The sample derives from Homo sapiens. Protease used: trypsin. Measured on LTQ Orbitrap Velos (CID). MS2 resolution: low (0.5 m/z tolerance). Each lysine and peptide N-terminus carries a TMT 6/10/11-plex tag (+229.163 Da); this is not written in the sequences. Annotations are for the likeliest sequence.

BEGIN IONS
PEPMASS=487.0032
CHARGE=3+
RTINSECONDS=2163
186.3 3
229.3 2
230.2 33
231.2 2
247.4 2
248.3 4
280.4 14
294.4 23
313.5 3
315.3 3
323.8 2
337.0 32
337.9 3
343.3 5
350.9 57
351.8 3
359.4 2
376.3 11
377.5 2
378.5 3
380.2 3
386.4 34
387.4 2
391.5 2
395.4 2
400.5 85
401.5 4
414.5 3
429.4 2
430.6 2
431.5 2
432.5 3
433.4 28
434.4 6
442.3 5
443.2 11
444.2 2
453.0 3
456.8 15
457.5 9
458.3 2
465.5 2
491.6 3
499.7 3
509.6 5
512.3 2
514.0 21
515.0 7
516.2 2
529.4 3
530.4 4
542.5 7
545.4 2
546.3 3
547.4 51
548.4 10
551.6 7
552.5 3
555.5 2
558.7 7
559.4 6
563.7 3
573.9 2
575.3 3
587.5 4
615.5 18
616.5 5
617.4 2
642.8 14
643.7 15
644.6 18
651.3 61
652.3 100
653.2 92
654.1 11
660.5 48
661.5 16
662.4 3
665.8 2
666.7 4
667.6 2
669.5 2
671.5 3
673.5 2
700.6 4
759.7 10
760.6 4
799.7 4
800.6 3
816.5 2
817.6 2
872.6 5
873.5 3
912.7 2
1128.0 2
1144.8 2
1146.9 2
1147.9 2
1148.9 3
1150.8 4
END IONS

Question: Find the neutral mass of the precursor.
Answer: Subtract 1.00728 from the m/z and multiply the result by 3: 1457.988 Da.

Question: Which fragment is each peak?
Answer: {"294.4": "b1++", "350.9": "b2++", "376.3": "y1", "377.5": "y1 isotope", "400.5": "b3++", "433.4": "y2", "434.4": "y2 isotope", "456.8": "b4++", "514.0": "b5++", "529.4": "y3-H2O", "530.4": "y3-NH3", "542.5": "b6++", "547.4": "y3", "548.4": "y3 isotope", "587.5": "b1", "660.5": "y4", "661.5": "y4 isotope", "700.6": "b2", "759.7": "y5", "760.6": "y5 isotope", "799.7": "b3", "800.6": "b3 isotope", "872.6": "y6", "873.5": "y6 isotope", "912.7": "b4"}

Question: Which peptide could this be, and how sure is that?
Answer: KLVINGK (high, 99%)

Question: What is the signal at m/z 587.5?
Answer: You are looking at b1 at m/z 587.5, which corresponds to the first residue (K), charge 1+.

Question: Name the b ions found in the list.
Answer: b1, b2, b3, b4, b5 and b6.

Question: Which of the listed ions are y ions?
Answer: y1, y2, y3, y4, y5 and y6.